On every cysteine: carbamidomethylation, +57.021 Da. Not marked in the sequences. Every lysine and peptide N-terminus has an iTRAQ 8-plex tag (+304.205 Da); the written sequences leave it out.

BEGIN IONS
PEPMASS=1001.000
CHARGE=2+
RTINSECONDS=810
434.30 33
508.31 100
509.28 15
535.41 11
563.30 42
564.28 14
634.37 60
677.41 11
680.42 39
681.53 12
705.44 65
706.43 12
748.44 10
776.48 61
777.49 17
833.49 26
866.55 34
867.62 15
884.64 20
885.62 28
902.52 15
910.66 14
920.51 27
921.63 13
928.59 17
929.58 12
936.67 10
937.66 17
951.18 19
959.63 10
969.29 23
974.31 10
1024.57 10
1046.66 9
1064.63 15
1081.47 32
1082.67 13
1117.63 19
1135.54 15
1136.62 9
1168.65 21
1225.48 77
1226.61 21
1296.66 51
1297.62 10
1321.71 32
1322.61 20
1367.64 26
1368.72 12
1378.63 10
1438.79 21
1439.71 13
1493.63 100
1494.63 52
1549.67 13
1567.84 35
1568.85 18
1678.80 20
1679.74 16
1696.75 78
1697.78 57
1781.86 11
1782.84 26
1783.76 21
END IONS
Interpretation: EEAAAGSGSAGEGDGK
Confidence: 0.99
Modified residues: only the fixed ones
Monoisotopic mass: 1999.9908 Da
Backbone bonds with an ion: 13 of 15
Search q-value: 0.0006
Protein: 26S proteasome non-ATPase regulatory subunit 3 (Psmd3, A6HIT6)
Observed mass: 1999.985 Da
Order not shown by the fragments: G11-E12, G15-K16
Ions assigned: y2 = 508.31, y4 = 680.42, y6 = 866.55, y7 = 937.66, y8 = 1024.57, y9 = 1081.47, y10 = 1168.65, y11 = 1225.48, y12 = 1296.66, y13 = 1367.64, y14 = 1438.79, y15 = 1567.84, b1 = 434.30, b2 = 563.30, b3 = 634.37, b4 = 705.44, b5 = 776.48, b6 = 833.49, b7 = 920.51, b9 = 1064.63, b10 = 1135.54, b12 = 1321.71, b13 = 1378.63, b14 = 1493.63, b7-H2O = 902.52, b10-H2O = 1117.63, a2 = 535.41, a4 = 677.41, a5 = 748.44, y2 13C = 509.28, b2 13C = 564.28, y4 13C = 681.53, b4 13C = 706.43, b5 13C = 777.49, y6 13C = 867.62, b7 13C = 921.63, b10 13C = 1136.62, y11 13C = 1226.61, y12 13C = 1297.62, b12 13C = 1322.61, y13 13C = 1368.72, y14 13C = 1439.71, b14 13C = 1494.63, y15 13C = 1568.85

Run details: The sample material stems from Rattus rattus. Rat INS-1E insulinoma cells were treated with palmitate or thapsigargin over a time course (0, 4, 16, 24 h) in biological duplicate, each set labelled with iTRAQ 8-plex. The study maps the beta-cell proteome response to lipotoxicity and ER stress. The sample: material: INS-1E insulinoma cells; strain: INS-1E. The proteins were cleaved with trypsin. Precursors were fragmented using CID; instrument: LTQ Orbitrap Velos. Expect fragment mass errors of up to 0.5 m/z.